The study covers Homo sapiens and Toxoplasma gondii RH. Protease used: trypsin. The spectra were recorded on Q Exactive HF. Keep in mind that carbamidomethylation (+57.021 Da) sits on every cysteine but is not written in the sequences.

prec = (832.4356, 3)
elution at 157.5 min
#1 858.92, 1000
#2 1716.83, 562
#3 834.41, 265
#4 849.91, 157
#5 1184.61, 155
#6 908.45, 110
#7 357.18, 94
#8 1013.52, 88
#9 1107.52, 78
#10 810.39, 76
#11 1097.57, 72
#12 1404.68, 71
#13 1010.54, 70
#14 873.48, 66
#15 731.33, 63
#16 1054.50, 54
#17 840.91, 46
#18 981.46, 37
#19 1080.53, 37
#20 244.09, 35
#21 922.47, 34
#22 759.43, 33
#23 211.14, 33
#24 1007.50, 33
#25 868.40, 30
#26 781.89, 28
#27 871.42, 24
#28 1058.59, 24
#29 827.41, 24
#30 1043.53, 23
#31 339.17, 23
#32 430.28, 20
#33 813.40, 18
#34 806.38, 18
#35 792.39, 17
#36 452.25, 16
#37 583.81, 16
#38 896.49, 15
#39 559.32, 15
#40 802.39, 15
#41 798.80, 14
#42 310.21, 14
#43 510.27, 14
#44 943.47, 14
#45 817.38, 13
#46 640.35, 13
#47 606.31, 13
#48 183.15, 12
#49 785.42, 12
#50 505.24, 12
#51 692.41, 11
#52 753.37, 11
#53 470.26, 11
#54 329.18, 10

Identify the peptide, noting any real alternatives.
QDIIPLVPGGTGYSSHNTVEGVVR (0.99)

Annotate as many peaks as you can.
internal IP-CO = 183.15, internal IP = 211.14, b2 = 244.09, internal PLV = 310.21, a3 = 329.18, b3-H2O = 339.17, b3 = 357.18, y4 = 430.28, b4-H2O = 452.25, b4 = 470.26, y5 = 559.32, y11-H2O++ = 583.81, y14++ = 753.37, y7 = 759.43, y15++ = 781.89, y16++ = 810.39, y17-H2O++ = 849.91, y17++ = 858.92, y8 = 873.48, y18++ = 908.45, y9 = 1010.54, y20++ = 1013.52, y10-NH3 = 1080.53, y10 = 1097.57, y11 = 1184.61, y13 = 1404.68, y17 = 1716.83

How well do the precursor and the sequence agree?
The calculated value is m/z 832.4345, and the resulting error is +1.3 ppm.